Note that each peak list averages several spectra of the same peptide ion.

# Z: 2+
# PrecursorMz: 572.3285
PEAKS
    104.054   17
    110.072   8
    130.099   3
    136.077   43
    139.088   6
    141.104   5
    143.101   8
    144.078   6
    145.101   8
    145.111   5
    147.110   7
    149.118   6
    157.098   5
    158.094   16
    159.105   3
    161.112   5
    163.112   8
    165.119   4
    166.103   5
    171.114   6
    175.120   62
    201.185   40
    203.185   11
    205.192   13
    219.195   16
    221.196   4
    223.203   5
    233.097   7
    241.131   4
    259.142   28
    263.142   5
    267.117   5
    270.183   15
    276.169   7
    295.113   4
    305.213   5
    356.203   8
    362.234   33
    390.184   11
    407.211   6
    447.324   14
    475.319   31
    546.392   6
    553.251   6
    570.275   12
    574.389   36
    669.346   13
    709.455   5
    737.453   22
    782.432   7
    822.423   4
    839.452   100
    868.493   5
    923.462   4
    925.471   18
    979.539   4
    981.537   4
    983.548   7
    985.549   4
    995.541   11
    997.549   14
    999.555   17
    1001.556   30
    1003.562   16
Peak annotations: 104.054 immonium M, 136.077 immonium Y, 158.094 y1-NH3, 175.120 y1, 233.097 internal MT, 259.142 y2-NH3, 263.142 internal VY, 267.117 internal YM-CO, 276.169 y2, 295.113 internal YM, 305.213 cleaved tag, 362.234 b1, 390.184 y3-NH3, 407.211 y3, 447.324 a2, 475.319 b2, 546.392 a3, 553.251 y4-NH3, 570.275 y4, 574.389 b3, 669.346 y5, 709.455 a4, 737.453 b4, 782.432 y6, 868.493 b5
Best candidate: (itraq8)-GLVYMTR (near certain, 99%)
Theoretical neutral mass: 1142.6425 Da
Cleavages seen: 6 of 6
Protein match: NADP-dependent 3-hydroxy acid dehydrogenase YdfG (ydfG, P39831)
Protein positions: 109-115
Organism: Escherichia coli

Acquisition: The sample was sourced from Escherichia coli. How were the ions fragmented? By HCD.